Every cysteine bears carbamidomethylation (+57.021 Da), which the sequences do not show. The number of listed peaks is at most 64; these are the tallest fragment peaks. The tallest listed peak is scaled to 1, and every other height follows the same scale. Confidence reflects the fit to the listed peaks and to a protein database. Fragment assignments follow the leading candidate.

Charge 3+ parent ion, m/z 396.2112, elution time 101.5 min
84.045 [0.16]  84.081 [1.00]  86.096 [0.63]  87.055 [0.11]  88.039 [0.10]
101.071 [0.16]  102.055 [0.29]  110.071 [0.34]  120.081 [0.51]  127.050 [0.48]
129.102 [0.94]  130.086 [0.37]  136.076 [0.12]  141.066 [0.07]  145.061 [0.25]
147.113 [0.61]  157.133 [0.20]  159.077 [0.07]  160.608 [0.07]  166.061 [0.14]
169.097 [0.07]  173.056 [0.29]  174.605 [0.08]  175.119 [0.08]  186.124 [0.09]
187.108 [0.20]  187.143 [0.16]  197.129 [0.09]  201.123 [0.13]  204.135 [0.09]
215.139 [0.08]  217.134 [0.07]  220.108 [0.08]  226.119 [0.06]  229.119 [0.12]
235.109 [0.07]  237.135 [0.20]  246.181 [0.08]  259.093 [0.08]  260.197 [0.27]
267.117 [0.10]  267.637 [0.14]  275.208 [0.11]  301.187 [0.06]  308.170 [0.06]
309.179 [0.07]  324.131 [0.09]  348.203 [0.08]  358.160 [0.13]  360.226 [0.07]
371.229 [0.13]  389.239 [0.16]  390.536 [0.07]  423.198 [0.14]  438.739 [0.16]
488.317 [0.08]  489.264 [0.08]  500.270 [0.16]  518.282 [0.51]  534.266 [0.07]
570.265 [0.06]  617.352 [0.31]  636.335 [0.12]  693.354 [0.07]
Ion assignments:
  147.113 y1 +K
  275.208 y2 +K
  488.317 y4 +NV
  617.352 y5 +E
  309.179 y5(2+)
  237.135 b2 +VH
  308.170 b3 +A
  423.198 b4 +D
  570.265 b5 +F
  129.102 y1-H2O
  130.086 y1-NH3
  390.536 prec-NH3(3+)
  324.131 HAD internal
  84.045 imm(E-H2O)
  84.081 imm(K-NH3)
  87.055 imm(N)
  88.039 imm(D)
  102.055 imm(E)
  110.071 imm(H)
  120.081 imm(F)
Possible peptides:
#1 VHADFENVKK (very high, 99%)
Molecular formula: C53H83N15O16
Explained intensity: 47%
Bonds covered: 7 of 9
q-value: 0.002
Protein: Protein GrpE (grpE, P55970)
Protein positions: 60-69
Protein's organism: Helicobacter pylori
Residues the ladder does not order: V1-H2, N7-V8

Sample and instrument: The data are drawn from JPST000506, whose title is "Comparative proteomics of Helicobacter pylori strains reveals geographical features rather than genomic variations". The proteins had been digested by trypsin.